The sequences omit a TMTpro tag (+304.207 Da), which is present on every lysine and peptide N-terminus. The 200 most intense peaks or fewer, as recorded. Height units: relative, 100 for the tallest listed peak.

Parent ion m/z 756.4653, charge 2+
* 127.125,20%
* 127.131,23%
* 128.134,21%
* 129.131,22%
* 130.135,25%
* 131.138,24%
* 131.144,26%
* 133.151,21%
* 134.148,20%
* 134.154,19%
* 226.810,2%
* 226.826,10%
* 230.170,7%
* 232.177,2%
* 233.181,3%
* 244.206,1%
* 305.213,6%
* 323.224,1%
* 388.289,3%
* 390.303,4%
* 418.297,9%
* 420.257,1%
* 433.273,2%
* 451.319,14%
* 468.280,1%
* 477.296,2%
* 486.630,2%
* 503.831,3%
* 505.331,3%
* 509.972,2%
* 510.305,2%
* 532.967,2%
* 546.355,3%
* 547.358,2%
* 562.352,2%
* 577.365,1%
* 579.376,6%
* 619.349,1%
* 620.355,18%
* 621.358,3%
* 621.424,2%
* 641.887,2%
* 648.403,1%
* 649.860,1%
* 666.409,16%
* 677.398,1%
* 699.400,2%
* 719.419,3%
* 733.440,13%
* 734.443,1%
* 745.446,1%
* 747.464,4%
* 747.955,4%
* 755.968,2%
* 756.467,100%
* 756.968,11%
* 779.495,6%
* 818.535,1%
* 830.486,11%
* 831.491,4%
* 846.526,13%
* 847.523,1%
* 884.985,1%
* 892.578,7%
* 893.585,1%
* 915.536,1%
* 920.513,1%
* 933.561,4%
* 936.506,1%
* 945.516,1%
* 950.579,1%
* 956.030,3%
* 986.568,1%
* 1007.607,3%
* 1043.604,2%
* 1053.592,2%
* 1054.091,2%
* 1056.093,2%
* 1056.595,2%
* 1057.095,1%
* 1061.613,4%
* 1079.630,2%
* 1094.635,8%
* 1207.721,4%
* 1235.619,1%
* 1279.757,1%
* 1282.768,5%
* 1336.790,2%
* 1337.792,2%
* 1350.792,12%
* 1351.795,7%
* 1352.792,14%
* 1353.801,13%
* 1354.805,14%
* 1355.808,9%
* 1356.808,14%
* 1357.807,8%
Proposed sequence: LSDLLSQK [99%]
Molecular formula: C55[13C]14H120N12[15N]4O20
Calculated monoisotopic mass: 1510.9216 Da
Error: -3.7 ppm
Bond coverage: 7 of 7
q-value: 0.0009
From protein: Uncharacterized protein (Bd3832, Q6MGT9)
Species: Bdellovibrio bacteriovorus
Measured neutral mass: 1510.916 Da
Order not shown by the fragments: none
Peaks accounted for: 451.32 [y1+], 579.38 [y2+], 666.41 [y3+], 779.50 [y4+], 892.58 [y5+], 1007.61 [y6+], 1094.64 [y7+], 418.30 [b1+], 505.33 [b2+], 620.36 [b3+], 733.44 [b4+], 846.53 [b5+], 933.56 [b6+], 1061.61 [b7+], 562.35 [y2-NH3+], 648.40 [y3-H2O+], 915.54 [b6-H2O+], 1043.60 [b7-H2O+], 390.30 [a1+], 818.54 [a5+], 747.46 [p-H2O++], 747.96 [p-NH3++], 756.47 [p++], 305.21 [whole tag], 127.13 [reporter], 127.13 [reporter], 128.13 [reporter], 129.13 [reporter], 130.14 [reporter], 131.14 [reporter], 131.14 [reporter], 133.15 [reporter], 134.15 [reporter], 134.15 [reporter], 621.36 [b3+ 13C], 734.44 [b4+ 13C], 756.97 [p++ 13C], 847.52 [b5+ 13C], 893.59 [y5+ 13C]

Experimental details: Sample species: Bdellovibrio bacteriovorus HD100. The sample: strain: HD100 and K-12 MG1655; material: cell pellet; genotype: wild type; medium: Ca/HEPES buffer. Enzyme: trypsin. For these measurements the instrument was Orbitrap Fusion Lumos.